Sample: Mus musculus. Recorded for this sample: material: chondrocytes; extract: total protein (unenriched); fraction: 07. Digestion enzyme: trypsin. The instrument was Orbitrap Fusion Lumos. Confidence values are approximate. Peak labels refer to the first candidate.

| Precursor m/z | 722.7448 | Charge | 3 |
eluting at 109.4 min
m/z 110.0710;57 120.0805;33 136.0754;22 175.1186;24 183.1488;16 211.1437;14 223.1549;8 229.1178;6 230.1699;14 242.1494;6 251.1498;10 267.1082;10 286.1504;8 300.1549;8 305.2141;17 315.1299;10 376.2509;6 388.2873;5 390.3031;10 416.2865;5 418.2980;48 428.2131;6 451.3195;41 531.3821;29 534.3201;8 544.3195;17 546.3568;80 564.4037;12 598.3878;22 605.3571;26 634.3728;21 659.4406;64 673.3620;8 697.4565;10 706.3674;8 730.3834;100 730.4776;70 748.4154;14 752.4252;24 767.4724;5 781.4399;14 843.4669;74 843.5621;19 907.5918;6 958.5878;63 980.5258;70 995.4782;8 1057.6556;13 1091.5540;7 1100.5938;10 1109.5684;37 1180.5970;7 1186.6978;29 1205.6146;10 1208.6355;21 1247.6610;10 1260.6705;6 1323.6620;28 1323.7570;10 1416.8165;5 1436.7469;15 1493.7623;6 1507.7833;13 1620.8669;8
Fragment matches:
175.12,y1
544.32,y4
673.36,y5
730.38,y6
843.47,y7
980.53,y8
1109.57,y9
1208.64,y10
1323.66,y11
1436.75,y12
1507.78,y13
1620.87,y14
418.30,b1
546.36,b2
659.44,b3
730.48,b4
843.56,b5
958.59,b6
1057.66,b7
1186.70,b8
1323.76,b9
286.15,y2-NH3
1091.55,y9-H2O
390.30,a1
223.15,internal HL-CO
229.12,internal LD
242.15,internal QL
251.15,internal HL
267.11,internal EH
300.15,internal ALD
315.13,internal GEQ
428.21,internal LGEQ
110.07,immonium H
305.21,tag ion
Proposed peptide: [+304.2071]-LQLALDVEHLGEQIQR
Chance of being right: 99%
PTMs: a TMTpro tag on the N-terminus | Formula: C89[13C]7H161N25[15N]2O29 | Calculated mass: 2165.2129 Da | Backbone bonds with an ion: 13 of 15 | From protein: Conserved oligomeric Golgi complex subunit 2 (Cog2, Q921L5) | Position in protein: 686-701 | Protein's organism: Mus musculus | Observed mass: 2165.213 Da | Order not shown by the fragments: Q13-Q15